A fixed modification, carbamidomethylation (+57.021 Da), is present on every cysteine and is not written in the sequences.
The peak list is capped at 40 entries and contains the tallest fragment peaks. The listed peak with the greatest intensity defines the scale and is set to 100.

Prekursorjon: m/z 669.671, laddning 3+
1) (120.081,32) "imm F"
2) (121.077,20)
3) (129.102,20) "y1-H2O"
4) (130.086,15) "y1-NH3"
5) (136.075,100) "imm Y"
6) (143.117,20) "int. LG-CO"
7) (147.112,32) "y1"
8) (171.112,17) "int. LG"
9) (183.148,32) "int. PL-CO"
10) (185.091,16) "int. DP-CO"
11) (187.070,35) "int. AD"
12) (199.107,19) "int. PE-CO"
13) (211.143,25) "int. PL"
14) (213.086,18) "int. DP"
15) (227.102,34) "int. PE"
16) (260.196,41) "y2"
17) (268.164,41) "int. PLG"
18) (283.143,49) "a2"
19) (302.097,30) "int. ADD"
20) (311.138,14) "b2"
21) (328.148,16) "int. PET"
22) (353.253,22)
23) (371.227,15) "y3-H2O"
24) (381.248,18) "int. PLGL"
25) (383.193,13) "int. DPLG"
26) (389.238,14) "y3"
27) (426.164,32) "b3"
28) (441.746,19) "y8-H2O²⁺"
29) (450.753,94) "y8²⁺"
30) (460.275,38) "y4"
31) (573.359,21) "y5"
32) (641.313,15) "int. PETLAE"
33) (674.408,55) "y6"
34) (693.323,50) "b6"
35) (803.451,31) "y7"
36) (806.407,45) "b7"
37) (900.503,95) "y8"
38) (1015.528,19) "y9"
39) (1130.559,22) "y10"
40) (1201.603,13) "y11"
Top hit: YFDPLGLADDPETLAELK
Reliability: 99%
Other contenders: none
Mods: none
Calculated monoisotopic mass: 2005.9884 Da
Intensity explained: 97%
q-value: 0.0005
Order not shown by the fragments: Y1-F2, P4-G6

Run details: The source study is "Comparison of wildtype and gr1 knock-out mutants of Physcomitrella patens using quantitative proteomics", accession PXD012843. The specimen is from Physcomitrium patens. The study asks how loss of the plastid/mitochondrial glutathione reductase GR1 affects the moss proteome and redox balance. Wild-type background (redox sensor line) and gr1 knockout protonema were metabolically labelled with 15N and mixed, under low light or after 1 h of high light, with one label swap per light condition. Sample details: material: protonema; treatment: low light; mixed genotypes: wild type background (plastid roGFP2 sensor line) and gr1 knockout. The enzyme used for digestion was trypsin. For these measurements the instrument was Q Exactive and fragmentation was done by HCD.